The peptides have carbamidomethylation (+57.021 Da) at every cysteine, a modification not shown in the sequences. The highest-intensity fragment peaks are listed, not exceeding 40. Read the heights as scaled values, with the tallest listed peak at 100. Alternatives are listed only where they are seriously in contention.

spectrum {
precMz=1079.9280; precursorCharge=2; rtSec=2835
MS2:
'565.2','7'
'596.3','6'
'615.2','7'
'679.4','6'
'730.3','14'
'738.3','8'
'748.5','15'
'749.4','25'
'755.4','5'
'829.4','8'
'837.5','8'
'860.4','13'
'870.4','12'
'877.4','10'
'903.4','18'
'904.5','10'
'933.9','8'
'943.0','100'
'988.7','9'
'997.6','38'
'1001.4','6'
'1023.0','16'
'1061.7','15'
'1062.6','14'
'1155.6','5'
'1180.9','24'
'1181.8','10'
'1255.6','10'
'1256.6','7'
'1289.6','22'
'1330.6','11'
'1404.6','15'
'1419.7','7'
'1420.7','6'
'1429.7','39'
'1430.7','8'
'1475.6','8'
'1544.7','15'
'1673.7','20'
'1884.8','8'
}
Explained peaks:
y5	615.2
y6	730.3
b7-NH3	738.3
b7	755.4
y7	829.4
y15++	837.5
b8	870.4
y17-H2O++	933.9
y17++	943.0
b18++	997.6
y9	1001.4
y18++	1023.0
y11	1289.6
b12	1330.6
y12	1404.6
b13	1429.7
b13 isotope	1430.7
y13	1475.6
b14	1544.7
y15	1673.7
y17	1884.8
Rank 1: NCPNPTADCKTAVN(deam)CSSDF
Probability: 0.99
Mods: deamidation on N14
Formula: C85H131N25O35S3
Monoisotopic mass: 2157.8402 Da
Precursor mass error: +0.6 ppm
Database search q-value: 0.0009
Source protein: CD59 glycoprotein (CD59, P13987)
Residues: 30-48
Organism: Homo sapiens
Observed mass: 2157.841 Da
Order not shown by the fragments: P3-N4, P5-T6, C9-K10, T11-A12, C15-D18

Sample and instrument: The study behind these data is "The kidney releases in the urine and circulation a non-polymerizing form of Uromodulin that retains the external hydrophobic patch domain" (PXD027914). The origin of the sample is Homo sapiens. Experimental condition: method: Orbitrap Fusion Lumos, chymotrypsin digest, CID. The protease used was chymotrypsin. Fragmentation: CID. Expect fragment mass errors of up to 0.5 m/z.